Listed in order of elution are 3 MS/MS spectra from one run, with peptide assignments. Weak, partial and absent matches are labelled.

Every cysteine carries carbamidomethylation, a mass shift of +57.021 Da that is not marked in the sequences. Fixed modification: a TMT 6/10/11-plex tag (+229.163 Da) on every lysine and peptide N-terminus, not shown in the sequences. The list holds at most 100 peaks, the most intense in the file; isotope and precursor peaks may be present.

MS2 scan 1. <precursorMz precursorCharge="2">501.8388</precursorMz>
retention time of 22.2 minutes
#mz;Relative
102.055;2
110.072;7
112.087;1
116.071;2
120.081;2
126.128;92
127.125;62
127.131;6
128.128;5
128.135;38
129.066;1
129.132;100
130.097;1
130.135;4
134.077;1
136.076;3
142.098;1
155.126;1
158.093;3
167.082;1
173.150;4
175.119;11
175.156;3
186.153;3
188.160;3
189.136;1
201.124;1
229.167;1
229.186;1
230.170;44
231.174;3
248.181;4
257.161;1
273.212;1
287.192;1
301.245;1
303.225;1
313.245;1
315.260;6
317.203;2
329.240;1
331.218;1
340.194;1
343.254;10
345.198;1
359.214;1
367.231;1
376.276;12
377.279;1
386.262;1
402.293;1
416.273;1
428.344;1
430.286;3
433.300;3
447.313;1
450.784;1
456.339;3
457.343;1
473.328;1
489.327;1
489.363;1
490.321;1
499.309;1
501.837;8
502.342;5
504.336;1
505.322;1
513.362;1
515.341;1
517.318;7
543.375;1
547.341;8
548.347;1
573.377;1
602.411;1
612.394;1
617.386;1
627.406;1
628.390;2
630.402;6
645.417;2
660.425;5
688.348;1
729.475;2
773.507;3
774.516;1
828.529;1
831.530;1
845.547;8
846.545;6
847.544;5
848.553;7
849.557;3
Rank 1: no reliable match

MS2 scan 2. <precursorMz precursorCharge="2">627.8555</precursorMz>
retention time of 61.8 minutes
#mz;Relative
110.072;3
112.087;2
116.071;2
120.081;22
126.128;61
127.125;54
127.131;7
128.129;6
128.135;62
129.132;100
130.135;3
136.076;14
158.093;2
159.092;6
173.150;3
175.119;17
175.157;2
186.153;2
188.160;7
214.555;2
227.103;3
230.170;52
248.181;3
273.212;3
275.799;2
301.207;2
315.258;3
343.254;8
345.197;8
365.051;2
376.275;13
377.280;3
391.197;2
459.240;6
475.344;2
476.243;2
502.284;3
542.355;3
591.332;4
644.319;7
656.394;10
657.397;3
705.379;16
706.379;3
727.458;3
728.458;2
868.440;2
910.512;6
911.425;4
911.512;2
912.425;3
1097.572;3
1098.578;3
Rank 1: DFVNYLVR - 0.70; none of these - 0.30
Ion assignments:
  129.13 reporter ion
  128.14 reporter ion
  126.13 reporter ion
  127.13 reporter ion
  230.17 intact tag
  120.08 immonium F
  175.12 y1
  705.38 b4
  136.08 immonium Y
  345.20 b1
  127.13 reporter ion
  910.51 y7
  128.13 reporter ion
  591.33 b3
  130.14 reporter ion
  706.38 b4 isotope
  158.09 y1-NH3
  868.44 b5
  112.09 immonium R-NH3
  391.20 int. NYL
  911.51 y7 isotope

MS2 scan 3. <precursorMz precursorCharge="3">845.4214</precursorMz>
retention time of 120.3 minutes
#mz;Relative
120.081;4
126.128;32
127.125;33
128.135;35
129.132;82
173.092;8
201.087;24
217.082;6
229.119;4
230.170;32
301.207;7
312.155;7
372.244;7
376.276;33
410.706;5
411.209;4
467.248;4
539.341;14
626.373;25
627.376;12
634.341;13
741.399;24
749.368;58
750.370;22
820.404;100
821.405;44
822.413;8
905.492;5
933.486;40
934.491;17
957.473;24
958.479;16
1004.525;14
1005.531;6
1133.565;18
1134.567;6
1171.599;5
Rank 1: no reliable match
Seems to contain ions of: AAFDDAIAELDTLSEDSYK (3+, m/z 844.76): b2 372.24, y1 376.28, y2 539.34, y3 626.37, b4 634.34, y4 741.40, b5 749.37, b6 820.40, b7 933.49, y6 957.47, b8 1004.53, b9 1133.57, y8 1171.60

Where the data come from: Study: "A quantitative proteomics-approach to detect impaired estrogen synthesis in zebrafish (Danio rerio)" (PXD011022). This sample is of Danio rerio origin. Zebrafish were exposed for 21 days to the aromatase inhibitor fadrozole at 0, 0.1, 1 and 10 µg/L in a fish short-term reproduction assay to link aromatase inhibition with reproductive effects. Liver and gonad proteomes of each sex were quantified by TMT-6plex, with the dose groups and replicates pooled into one multiplexed run per tissue. Conditions of this sample: material: testis; time: 21 days exposure. Protease for the digest: trypsin. The mass spectrometer was Q Exactive.